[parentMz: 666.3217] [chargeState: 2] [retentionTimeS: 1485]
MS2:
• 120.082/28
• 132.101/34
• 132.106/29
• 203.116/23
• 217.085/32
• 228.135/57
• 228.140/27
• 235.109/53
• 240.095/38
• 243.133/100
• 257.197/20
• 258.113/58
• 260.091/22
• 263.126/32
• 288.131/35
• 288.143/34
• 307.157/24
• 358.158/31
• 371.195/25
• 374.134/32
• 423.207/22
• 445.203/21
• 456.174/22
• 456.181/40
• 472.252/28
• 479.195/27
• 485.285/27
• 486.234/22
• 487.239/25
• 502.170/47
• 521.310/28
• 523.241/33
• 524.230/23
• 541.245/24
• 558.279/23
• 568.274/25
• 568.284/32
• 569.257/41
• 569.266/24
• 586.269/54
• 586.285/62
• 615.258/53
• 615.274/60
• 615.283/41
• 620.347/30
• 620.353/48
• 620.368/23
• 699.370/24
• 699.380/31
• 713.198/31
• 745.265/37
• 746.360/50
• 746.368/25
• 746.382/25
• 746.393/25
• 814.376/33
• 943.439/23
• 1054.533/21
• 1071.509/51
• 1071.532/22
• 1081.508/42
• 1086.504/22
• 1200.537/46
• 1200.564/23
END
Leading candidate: INSDGVLDEQEL
How sure: 0.99
Formula: C55H90N14O24 | Precursor mass error: +2.7 ppm | Matched intensity: 30% | Bond coverage: 5 of 11 | Order not shown by the fragments: I1-N2, S3-V6, D8-E9, Q10-E11
Peak labels:
| m/z | ion |
|---|---|
| 243.133 | y2-H2O |
| 586.285 | b6 |
| 228.135 | b2 |
| 615.258 | y5-H2O |
| 746.360 | y6 |
| 1200.537 | b11 |
| 569.257 | b6-NH3 |
| 132.101 | y1 |
| 374.134 | NSDG internal |
| 358.158 | LDE internal |
| 371.195 | y3-H2O |
| 568.274 | b6-H2O |
| 699.370 | b7 |
| 943.439 | b9 |
| 260.091 | SDG internal |
| 1086.504 | y10-H2O |

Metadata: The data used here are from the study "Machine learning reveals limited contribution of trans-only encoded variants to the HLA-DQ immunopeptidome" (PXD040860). The sample is from Homo sapiens. The peptides went into the measurement without being digested by a protease. Run on TripleTOF 5600.